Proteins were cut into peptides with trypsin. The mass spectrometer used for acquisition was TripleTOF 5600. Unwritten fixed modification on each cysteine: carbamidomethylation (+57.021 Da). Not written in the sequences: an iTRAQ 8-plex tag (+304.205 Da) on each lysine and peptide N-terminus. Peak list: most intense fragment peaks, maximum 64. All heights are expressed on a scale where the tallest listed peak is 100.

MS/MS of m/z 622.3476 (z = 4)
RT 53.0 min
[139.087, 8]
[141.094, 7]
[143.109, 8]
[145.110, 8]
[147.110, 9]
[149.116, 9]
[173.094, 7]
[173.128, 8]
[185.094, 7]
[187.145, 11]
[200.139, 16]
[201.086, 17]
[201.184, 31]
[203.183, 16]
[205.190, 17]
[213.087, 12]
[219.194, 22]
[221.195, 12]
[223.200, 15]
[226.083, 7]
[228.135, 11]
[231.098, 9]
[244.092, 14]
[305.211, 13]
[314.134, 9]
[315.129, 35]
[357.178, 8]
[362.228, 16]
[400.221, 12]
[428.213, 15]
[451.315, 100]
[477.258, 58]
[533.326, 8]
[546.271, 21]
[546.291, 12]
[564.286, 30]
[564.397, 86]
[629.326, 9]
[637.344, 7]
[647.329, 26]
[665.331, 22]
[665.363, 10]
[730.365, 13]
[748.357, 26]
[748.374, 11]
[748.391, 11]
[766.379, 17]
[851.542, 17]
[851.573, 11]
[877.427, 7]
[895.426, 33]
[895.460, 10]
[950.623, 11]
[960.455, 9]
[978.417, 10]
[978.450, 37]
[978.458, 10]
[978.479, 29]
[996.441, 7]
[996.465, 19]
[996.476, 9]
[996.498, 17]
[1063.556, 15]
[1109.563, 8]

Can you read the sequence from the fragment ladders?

The precursor appears at m/z 622.3476 with charge 4+; its neutral mass is 2485.361 Da.

y ladder, starting at 19.018 for water plus a proton, read from the C-terminus:
y1 451.315: +432.297 = K(+304.21)
y2 564.397: +113.082 = L/I
y 851.542: +287.145 = tentatively M + R, or T + W, order unknown
y 950.623: +99.081 = V
How far from the last y ion to MH+? 1535.75 = residues left unassigned

b fragments, read from the N-terminus, starting with one proton (1.007):
b1 362.228: +361.221 = G with the terminal +304.21
b2 477.258: +115.030 = D
b3 564.286: +87.028 = S
b4 665.331: +101.045 = T
b5 766.379: +101.048 = T
b6 895.426: +129.047 = E
b7 996.476: +101.050 = T
b8 1109.563: +113.087 = L/I

Joining the ladders at b 1109.563 and y 950.623: 427.19 = residues left unassigned

That gives GDSTTETL{427.19}V{287.145}LK; these steps do not settle the rest. Each L may be isoleucine.

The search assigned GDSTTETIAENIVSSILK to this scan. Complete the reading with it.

AENI accounts for the 427.19 gap (calc. 427.207).
SSI accounts for the 287.145 gap (calc. 287.148).
The peptide's calculated mass is 2485.374 Da.

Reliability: confident
Peak assignments:
* 451.315 = y1
* 564.397 = y2
* 851.542 = y5
* 950.623 = y6
* 362.228 = b1
* 477.258 = b2
* 564.286 = b3
* 665.331 = b4
* 766.379 = b5
* 895.426 = b6
* 996.476 = b7
* 1109.563 = b8
* 546.291 = b3-H2O
* 647.329 = b4-H2O
* 748.374 = b5-H2O
* 877.427 = b6-H2O
* 978.458 = b7-H2O
* 637.344 = a4
* 200.139 = internal NI-CO
* 201.086 = internal AE
* 213.087 = internal TE-H2O
* 228.135 = internal NI
* 231.098 = internal TE
* 244.092 = internal EN
* 315.129 = internal AEN
* 428.213 = internal IAEN
* 305.211 = tag ion